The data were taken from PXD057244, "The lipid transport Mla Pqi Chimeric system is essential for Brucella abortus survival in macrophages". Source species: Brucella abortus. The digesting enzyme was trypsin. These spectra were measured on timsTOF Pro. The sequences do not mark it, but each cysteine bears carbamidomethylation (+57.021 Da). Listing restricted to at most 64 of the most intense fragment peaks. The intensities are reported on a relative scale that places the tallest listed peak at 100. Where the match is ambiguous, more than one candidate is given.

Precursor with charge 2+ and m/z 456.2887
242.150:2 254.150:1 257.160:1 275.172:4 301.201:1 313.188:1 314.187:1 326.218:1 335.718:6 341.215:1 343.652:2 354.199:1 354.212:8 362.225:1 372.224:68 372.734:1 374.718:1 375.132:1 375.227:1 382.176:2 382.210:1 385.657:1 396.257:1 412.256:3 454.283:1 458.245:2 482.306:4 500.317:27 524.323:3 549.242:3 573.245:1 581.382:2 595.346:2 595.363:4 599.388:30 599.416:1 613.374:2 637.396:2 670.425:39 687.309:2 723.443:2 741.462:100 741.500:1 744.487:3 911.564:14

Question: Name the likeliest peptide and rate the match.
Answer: GIAAVKPGAK
Confidence: high, 99%

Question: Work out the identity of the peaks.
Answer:
242.150,b3
257.160,y3-H2O
275.172,y3
313.188,b4
335.718,y7 2+
354.212,y4-H2O
372.224,y4
374.718,b9-NH3 2+
412.256,b5
500.317,y5
599.388,y6
670.425,y7
741.462,y8
911.564,p

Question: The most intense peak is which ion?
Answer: The m/z 741.462 peak is y8, meaning the last 8 residues (AAVKPGAK), charge 1+.

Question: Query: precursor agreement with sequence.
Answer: The theoretical m/z is 456.2873, which gives an error of +3.1 ppm.